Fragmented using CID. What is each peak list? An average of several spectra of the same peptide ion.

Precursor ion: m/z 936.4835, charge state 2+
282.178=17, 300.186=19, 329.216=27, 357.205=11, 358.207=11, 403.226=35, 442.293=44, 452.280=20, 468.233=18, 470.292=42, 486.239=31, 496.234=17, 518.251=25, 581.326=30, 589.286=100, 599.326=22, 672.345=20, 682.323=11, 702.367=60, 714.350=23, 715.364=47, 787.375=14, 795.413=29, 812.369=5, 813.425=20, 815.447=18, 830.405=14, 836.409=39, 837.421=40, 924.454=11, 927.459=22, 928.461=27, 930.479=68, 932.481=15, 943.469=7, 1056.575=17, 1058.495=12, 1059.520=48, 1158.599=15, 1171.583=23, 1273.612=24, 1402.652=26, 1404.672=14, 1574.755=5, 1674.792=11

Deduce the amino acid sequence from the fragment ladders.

The precursor ion at m/z 936.4835 carries charge 2+, so its neutral mass is 1870.952 Da.

The y ions, taken from the C-terminus, build up from water plus a proton (19.018):
y? 403.226: +384.208 = a gap (residues unknown)
y? 518.251: +115.025 = D
y? 589.286: +71.035 = A
y? 702.367: +113.081 = L/I
y? 815.447: +113.080 = L/I
y? 930.479: +115.032 = D
y? 1059.520: +129.041 = E
y? 1158.599: +99.079 = V
y? 1273.612: +115.013 = D
y? 1402.652: +129.040 = E
Whole peptide (MH+) minus the last y ion: 469.31 = a gap (residues unknown)

b-ion ladder, read starting at the N-terminus, from a single proton (1.007):
b? 300.186: +299.179 = possibly L/I + W
b? 357.205: +57.019 = G
b? 470.292: +113.087 = L/I
b? 599.326: +129.034 = E
b? 714.350: +115.024 = D
b? 813.425: +99.075 = V

Putting the steps together: {299.179}GLEDVEDLLAD{384.208}. This is not a full sequence. Any L could be I.

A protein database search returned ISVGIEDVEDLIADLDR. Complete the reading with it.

ISV weighs 299.185, for the gap of 299.179.
LDR weighs 384.212, for the gap of 384.208.
Its calculated mass is 1870.952 Da, and the precursor gives 1870.952.

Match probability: 0.99
Identified fragments: 282.178 is b3-18; 300.186 is b3; 329.216 is a4; 357.205 is b4; 403.226 is y3; 442.293 is a5; 452.280 is b5-18; 470.292 is b5; 518.251 is y4; 581.326 is b6-18; 589.286 is y5; 599.326 is b6; 702.367 is y6; 714.350 is b7; 795.413 is b8-18; 813.425 is b8; 815.447 is y7; 836.409 is y15^2+; 924.454 is b9-18; 927.459 is precursor-18^2+; 930.479 is y8; 1059.520 is y9; 1158.599 is y10; 1273.612 is y11; 1402.652 is y12